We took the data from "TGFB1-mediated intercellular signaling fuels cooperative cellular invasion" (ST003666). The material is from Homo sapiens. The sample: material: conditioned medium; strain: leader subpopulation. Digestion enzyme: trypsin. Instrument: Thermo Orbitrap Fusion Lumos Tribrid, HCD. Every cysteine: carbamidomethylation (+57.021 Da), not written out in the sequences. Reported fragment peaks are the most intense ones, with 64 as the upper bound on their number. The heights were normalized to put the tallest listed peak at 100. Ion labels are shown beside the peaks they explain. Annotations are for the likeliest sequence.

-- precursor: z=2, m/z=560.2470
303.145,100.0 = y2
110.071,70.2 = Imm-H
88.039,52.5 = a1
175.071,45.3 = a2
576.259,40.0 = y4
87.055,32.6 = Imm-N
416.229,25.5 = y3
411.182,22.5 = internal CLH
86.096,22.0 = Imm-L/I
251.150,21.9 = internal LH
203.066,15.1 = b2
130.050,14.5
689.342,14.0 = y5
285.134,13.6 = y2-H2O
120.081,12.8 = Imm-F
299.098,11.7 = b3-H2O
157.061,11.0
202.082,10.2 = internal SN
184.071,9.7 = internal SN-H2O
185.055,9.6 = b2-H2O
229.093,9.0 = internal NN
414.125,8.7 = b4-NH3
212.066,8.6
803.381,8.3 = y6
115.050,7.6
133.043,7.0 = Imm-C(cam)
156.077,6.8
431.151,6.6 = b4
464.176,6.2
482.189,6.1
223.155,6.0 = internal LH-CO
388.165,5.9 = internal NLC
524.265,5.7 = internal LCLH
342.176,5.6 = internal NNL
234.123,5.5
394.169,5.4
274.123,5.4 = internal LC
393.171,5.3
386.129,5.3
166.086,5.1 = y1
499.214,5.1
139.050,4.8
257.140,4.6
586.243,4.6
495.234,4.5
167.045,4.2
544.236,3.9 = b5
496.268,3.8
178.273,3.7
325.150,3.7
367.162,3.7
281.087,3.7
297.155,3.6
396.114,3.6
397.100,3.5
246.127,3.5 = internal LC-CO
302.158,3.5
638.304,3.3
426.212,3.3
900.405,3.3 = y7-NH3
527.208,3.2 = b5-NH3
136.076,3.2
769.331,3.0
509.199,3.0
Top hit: DSNNLCLHF
Match probability: 0.99
Formula: C47H70N14O16S; Error: -1.8 ppm; Bonds covered: 7 of 8; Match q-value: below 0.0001; Protein match: Galectin-1 (LGALS1, P09382); Observed mass: 1118.479 Da; Residues the ladder does not order: D1-S2